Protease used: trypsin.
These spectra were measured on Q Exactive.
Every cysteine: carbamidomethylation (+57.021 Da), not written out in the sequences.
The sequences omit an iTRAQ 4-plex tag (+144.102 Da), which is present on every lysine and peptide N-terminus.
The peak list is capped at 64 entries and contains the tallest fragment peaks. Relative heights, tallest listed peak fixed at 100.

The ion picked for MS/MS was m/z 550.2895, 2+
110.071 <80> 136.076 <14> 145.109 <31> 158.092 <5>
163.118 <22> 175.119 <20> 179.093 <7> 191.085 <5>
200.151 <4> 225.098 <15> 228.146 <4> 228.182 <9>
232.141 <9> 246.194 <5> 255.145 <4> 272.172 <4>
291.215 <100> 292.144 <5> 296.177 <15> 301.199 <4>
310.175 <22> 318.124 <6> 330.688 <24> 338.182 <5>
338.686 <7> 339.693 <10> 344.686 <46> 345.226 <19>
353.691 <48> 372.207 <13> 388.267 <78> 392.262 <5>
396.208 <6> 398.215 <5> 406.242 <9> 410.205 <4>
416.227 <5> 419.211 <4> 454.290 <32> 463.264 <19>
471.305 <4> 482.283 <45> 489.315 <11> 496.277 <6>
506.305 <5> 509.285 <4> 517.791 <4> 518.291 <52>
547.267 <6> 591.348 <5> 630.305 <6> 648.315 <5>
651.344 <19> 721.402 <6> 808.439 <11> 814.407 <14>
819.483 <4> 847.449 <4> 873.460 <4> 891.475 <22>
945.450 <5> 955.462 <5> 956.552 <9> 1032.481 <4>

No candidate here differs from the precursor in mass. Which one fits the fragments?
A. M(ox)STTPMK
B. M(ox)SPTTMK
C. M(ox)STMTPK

It is C, M(ox)STMTPK. Matched b and y ions stand at 4 for A, 4 for B and 6 for C.

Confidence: very high
Peak identities:
m/z 145.109: whole tag
m/z 291.215: y1
m/z 292.144: b1
m/z 388.267: y2
m/z 396.208: y6-NH3^2+
m/z 416.227: b3-CH4SO
m/z 471.305: y3-H2O
m/z 489.315: y3
m/z 518.291: precursor-CH4SO^2+
m/z 547.267: b4-CH4SO
m/z 648.315: b5-CH4SO
m/z 721.402: y5
m/z 808.439: y6